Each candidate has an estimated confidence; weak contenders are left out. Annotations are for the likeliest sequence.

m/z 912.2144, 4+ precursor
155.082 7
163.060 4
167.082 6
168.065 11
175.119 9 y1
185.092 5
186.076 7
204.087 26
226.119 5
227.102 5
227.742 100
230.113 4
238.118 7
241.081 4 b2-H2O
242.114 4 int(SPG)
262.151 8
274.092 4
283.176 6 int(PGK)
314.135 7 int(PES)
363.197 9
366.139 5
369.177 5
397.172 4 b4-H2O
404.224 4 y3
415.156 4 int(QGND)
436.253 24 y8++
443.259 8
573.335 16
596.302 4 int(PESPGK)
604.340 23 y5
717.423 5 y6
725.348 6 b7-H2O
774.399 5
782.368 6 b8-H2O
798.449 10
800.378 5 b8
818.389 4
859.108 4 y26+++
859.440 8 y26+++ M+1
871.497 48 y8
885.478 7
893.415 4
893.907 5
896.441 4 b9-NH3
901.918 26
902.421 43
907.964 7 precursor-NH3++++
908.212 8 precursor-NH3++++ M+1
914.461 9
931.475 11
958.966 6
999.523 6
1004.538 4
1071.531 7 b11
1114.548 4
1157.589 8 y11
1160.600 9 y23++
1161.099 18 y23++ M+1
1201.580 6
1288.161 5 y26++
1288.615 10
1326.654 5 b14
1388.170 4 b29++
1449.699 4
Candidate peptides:
* EEGVSQLGLGTPSAPESPGKPVSGVQGNDPGISLTQR (confidence 90%)
Elemental formula: C154H253N45O57; Calculated mass: 3644.8282 Da; Precursor mass error: +0.1 ppm; Bonds covered: 9 of 36; Observed mass: 3644.828 Da
Likely also present: QTSSSVDIIPGSC[+57.0215]ISSNNSPQPLTSR [z=3] - 230.113 is b2; 262.151 is y2; 363.197 is y3; 573.335 is y5; 798.449 is y7; 818.389 is b8; 885.478 is y8; 931.475 is b9; 999.523 is y9

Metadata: The protein sample was treated with trypsin for digestion. The peptide ions were fragmented by HCD.